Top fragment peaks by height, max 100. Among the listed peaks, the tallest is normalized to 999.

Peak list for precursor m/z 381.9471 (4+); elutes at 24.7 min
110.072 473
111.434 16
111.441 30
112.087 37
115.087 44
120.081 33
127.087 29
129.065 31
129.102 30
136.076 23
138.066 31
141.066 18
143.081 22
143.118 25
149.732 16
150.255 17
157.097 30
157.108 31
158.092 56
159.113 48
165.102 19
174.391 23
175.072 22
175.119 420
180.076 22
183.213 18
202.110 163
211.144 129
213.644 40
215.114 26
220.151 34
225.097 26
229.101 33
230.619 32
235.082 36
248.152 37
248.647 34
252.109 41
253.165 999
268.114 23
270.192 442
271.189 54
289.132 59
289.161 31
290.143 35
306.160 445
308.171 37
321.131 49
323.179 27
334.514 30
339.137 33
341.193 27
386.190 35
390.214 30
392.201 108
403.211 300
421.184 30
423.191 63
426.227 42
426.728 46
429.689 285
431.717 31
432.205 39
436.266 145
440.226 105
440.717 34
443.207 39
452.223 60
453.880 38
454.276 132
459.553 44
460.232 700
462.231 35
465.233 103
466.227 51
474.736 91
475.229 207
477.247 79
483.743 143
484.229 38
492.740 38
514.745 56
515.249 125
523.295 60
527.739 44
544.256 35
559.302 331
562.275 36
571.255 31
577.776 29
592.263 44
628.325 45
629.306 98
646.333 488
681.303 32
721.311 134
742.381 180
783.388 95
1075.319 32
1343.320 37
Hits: {"LRPSSSNHSVGPMR": "99%"}
PTMs: none; Formula: C62H105N23O20S; Calculated mass: 1523.7627 Da; Precursor mass error: -2.2 ppm; Backbone bonds with an ion: 10 of 13; From protein: E3 ubiquitin-protein ligase RFWD3 (RFWD3, Q6PCD5); Organism: Homo sapiens; Order not fixed by the main ion series: L1-R2, P3-S4, S6-N7
Peak assignments: 110.072 = immonium H; 112.087 = immonium R-NH3; 127.087 = b(2)-NH3++; 129.102 = internal VG-CO; 157.097 = internal VG; 157.108 = y(1)-H2O; 158.092 = y(1)-NH3; 175.072 = internal SS; 175.119 = y(1); 202.110 = y(3)++; 225.097 = internal HS; 229.101 = internal PM; 230.619 = y(4)++; 252.109 = internal NH; 253.165 = b(2)-NH3; 270.192 = b(2); 289.132 = y(2)-NH3; 306.160 = y(2); 341.193 = internal RPS; 386.190 = y(3)-NH3; 392.201 = y(7)++; 403.211 = y(3); 431.717 = b(8)-NH3++; 436.266 = b(4)-H2O; 440.226 = b(8)++; 443.207 = y(4)-NH3; 454.276 = b(4); 460.232 = y(4); 474.736 = b(9)-H2O++; 475.229 = b(9)-NH3++; 483.743 = b(9)++; 484.229 = y(9)-NH3++; 492.740 = y(9)++; 523.295 = b(5)-H2O; 527.739 = y(10)-NH3++; 559.302 = y(5); 571.255 = y(11)-NH3++; 628.325 = y(6)-H2O; 629.306 = y(6)-NH3; 646.333 = y(6); 742.381 = b(7); 783.388 = y(7)

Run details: Biological source: Homo sapiens. Fragmentation by HCD.